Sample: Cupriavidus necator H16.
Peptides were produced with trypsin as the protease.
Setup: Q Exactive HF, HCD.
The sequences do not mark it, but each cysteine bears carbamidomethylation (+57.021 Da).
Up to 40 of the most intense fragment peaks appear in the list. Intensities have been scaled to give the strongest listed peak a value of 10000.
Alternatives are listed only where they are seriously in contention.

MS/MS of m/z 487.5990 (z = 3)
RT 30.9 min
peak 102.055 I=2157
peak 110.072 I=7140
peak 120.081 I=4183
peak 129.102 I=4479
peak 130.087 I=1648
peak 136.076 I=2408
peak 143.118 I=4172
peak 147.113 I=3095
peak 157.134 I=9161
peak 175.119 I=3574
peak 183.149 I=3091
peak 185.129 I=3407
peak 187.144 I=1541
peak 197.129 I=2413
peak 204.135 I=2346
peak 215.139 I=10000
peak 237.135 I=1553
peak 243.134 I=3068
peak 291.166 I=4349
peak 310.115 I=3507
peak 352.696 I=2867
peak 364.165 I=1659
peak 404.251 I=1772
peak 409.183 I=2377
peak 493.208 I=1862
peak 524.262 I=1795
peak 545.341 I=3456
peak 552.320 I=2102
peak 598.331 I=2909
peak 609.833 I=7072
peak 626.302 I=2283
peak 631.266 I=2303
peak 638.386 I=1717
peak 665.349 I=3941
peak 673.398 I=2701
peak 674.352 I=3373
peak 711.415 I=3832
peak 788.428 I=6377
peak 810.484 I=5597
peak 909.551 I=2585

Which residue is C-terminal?
Lysine (K)

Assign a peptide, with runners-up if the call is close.
LEN(deam)GHVVLGHISGK - 0.99

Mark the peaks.
imm(E) = 102.055; imm(H) = 110.072; y1-H2O = 129.102; y1-NH3 = 130.087; y1 = 147.113; y2 = 204.135; a2 = 215.139; int HV = 237.135; b2 = 243.134; y3 = 291.166; int N(deam)GH = 310.115; y4 = 404.251; int N(deam)GHV = 409.183; y11++ = 552.320; y6 = 598.331; y12++ = 609.833; y13-H2O++ = 665.349; y13++ = 674.352; y7 = 711.415; y8 = 810.484; y9 = 909.551

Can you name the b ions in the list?
b2.

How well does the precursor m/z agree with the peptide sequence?
m/z calculated: 487.6001. Resulting error: -2.2 ppm.